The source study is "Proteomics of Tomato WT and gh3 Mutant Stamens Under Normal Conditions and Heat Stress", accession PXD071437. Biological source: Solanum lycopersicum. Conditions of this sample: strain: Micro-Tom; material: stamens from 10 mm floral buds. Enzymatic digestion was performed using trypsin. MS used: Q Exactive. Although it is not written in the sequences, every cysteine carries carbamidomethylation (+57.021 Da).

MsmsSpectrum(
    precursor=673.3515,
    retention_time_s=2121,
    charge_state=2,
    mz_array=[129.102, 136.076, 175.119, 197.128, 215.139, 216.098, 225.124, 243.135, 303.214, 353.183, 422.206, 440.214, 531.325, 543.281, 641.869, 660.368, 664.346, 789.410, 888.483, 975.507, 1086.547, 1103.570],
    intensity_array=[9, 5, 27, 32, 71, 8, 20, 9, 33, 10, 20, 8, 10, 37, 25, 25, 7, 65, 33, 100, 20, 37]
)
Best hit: EIQSVEEVEKR
Posterior probability: 99%
Modified residues: none | Monoisotopic mass: 1344.6885 Da | Precursor error: -0.0 ppm | Matched intensity: 85% | Cleavages seen: 8 of 10 | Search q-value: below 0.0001 | From protein: Endoplasmic reticulum transmembrane protein (A0A3Q7FNM9) | Residues: 151-161 | Neutral mass: 1344.688 Da | Order taken from the database: E1-I2, V8-E9
Assigned peaks: 175.12: y1, 215.14: a2, 216.10: int. QS, 225.12: b2-H2O, 243.14: b2, 303.21: y2, 353.18: b3-H2O, 440.21: b4-H2O, 531.33: y4, 543.28: y9-H2O++, 660.37: y5, 664.35: precursor-H2O++, 789.41: y6, 888.48: y7, 975.51: y8, 1086.55: y9-NH3, 1103.57: y9